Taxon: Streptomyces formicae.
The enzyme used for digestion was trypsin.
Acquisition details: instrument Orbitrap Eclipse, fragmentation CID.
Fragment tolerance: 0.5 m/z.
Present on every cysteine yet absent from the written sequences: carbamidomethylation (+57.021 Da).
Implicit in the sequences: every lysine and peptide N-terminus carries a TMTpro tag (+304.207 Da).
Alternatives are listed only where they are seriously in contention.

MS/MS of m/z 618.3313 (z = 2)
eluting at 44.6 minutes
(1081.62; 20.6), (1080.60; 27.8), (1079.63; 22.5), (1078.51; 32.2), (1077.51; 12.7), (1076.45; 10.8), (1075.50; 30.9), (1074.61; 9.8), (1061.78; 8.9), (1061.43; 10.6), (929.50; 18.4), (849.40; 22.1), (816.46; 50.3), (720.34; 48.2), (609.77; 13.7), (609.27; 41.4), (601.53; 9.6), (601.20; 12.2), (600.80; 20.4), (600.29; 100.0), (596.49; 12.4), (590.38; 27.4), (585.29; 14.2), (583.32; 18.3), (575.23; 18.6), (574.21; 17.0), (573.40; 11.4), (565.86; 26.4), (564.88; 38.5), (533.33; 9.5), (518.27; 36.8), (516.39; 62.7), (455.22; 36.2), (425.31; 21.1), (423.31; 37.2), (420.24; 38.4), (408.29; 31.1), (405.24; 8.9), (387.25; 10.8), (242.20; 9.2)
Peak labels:
ion	m/z
y3 +IVR	387.25
y4 +E	516.39
y8	816.46
b1 +D	420.24
b5	720.34
b6 +E	849.40
b8 +IV	1061.43
prec-18^2	609.27
Best hit: DAGGDEIVR
Assignment confidence: 98%
Chemical formula: C45[13C]7H87N13[15N]2O19
Intensity explained: 28%
Measured neutral mass: 1234.648 Da